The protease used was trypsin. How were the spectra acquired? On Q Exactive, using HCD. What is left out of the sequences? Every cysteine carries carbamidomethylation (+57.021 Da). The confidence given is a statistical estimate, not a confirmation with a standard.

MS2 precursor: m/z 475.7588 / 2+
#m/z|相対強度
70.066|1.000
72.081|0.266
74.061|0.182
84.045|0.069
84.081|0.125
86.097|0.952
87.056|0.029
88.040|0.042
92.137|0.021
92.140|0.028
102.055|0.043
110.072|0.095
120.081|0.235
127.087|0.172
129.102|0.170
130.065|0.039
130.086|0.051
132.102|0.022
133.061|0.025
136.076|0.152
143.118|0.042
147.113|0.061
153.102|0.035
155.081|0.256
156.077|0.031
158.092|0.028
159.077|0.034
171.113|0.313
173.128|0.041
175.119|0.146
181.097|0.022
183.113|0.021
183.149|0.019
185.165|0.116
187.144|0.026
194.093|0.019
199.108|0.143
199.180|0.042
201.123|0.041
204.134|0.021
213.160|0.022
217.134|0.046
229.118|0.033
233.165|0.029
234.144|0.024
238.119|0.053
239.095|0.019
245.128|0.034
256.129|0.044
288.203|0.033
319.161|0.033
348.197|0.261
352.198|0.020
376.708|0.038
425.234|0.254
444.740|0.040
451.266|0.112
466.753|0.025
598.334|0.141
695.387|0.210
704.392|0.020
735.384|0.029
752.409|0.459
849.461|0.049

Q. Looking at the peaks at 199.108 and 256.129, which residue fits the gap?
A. The observed gap, 57.021, agrees with the residue mass of glycine (G), 57.021.

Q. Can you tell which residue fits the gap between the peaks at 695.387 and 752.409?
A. The two peaks differ by 57.022; this matches glycine (G), residue mass 57.021.

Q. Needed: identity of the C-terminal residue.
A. R = arginine.

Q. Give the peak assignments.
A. y1 +R 175.119 | y2 +L 288.203 | y3 +Y 451.266 | y4 +F 598.334 | y5 +P 695.387 | y5^2+ 348.197 | y6 +G 752.409 | y6^2+ 376.708 | y7 +P 849.461 | y7^2+ 425.234 | b2 +TP 199.108 | b3 +G 256.129 | y1-17 158.092 | y6-17 735.384 | b2-18 181.097 | b3-18 238.119 | a1 74.061 | a2 171.113 | prec-18^2+ 466.753 | internal PG-28 127.087 | internal PG 155.081 | internal PF-28 217.134 | internal PF 245.128 | Imm-P 70.066 | Imm-L/I 86.097 | Imm-F 120.081 | Imm-Y 136.076

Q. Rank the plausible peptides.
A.
1. TPGPFYLR - 0.99

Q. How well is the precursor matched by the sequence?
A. Calculation gives m/z 475.7584, hence an error of +0.9 ppm.

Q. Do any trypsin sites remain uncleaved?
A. None present.

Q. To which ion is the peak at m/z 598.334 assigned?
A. m/z 598.334 corresponds to y4, i.e. the last 4 residues (FYLR), charge 1+.